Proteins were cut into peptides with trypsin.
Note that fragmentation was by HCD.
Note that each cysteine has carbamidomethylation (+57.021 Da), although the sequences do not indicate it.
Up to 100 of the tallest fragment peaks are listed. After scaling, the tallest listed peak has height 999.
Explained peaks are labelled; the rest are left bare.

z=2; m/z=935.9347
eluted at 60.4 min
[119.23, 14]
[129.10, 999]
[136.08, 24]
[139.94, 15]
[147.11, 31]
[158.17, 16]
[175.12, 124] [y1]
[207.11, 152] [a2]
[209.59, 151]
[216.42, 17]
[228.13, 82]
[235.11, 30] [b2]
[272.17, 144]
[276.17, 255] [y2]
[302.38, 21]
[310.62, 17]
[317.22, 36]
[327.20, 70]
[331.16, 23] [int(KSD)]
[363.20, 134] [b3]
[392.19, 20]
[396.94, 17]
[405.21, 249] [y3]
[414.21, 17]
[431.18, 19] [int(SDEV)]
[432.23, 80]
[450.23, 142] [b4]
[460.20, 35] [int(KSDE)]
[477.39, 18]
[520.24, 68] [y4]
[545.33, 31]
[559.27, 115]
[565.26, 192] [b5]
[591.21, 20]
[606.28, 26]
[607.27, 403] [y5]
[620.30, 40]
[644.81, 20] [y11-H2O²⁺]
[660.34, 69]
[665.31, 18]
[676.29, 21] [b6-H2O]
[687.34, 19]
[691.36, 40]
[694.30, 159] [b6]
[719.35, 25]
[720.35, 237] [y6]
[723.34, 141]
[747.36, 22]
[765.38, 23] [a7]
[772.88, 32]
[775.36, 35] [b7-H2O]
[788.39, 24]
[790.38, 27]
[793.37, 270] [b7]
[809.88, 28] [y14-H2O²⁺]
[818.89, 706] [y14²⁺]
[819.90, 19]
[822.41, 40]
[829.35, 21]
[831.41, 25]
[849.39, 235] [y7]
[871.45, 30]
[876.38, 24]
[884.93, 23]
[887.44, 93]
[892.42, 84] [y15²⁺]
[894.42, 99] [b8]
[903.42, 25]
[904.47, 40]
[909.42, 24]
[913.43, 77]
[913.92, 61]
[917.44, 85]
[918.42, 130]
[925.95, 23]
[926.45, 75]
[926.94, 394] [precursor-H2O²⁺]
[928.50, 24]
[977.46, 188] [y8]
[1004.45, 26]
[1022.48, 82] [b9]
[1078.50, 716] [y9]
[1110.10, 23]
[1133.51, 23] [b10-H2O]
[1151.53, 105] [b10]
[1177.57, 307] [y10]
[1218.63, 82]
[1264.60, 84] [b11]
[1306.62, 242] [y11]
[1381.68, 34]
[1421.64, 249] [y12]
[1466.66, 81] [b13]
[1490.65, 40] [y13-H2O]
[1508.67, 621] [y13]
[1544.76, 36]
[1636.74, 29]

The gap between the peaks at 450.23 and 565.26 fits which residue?
The peaks are 115.03 apart, matching aspartate (D) with residue mass 115.03.

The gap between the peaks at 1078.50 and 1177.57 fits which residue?
The residue mass of valine (V) is 99.07, which matches the gap of 99.07.

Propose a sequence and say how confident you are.
SFKSDEVTQEISDETR (99%)

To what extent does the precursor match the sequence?
The error is -2.3 ppm, given a calculated m/z of 935.9369.